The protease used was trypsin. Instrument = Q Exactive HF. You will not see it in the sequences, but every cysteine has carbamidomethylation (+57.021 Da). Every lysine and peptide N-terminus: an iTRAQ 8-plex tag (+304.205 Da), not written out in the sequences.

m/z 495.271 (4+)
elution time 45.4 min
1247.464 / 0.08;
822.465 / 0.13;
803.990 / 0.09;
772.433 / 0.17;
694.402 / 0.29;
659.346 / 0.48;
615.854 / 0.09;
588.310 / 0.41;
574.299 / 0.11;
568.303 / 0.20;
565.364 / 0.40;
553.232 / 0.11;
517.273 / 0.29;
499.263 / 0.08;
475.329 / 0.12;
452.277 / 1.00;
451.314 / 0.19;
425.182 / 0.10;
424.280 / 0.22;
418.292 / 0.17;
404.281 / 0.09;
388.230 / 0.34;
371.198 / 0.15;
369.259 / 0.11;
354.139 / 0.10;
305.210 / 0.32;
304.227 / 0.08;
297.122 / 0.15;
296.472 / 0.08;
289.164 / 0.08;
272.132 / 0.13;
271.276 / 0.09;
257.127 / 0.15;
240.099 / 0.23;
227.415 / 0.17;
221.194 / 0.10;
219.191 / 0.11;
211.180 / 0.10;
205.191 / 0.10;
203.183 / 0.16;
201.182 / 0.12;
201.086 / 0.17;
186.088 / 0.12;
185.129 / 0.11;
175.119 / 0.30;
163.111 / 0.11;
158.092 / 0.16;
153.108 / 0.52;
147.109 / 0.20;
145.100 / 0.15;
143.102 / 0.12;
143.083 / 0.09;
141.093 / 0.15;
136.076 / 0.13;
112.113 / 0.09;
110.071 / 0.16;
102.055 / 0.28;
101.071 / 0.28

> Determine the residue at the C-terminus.
R = arginine.

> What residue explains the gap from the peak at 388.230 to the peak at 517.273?
The residue mass of glutamate (E) is 129.043, which matches the gap of 129.043.

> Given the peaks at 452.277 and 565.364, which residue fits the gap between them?
Delta = 113.087; match: leucine or isoleucine (L/I) (residue mass 113.084).

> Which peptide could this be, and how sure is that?
FLEQQNAALAAEVNR 99%

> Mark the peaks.
175.119 → y(1)
289.164 → y(2)
388.230 → y(3)
517.273 → y(4)
588.310 → y(5)
659.346 → y(6)
772.433 → y(7)
452.277 → b(1)
565.364 → b(2)
694.402 → b(3)
822.465 → b(4)
158.092 → y(1)-NH3
272.132 → y(2)-NH3
371.198 → y(3)-NH3
499.263 → y(4)-H2O
424.280 → a(1)
143.083 → internal AA
185.129 → internal AL
186.088 → internal NA
201.086 → internal AE
257.127 → internal QQ
101.071 → imm. Q
102.055 → imm. E
305.210 → whole tag

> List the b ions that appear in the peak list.
b1, b2, b3 and b4.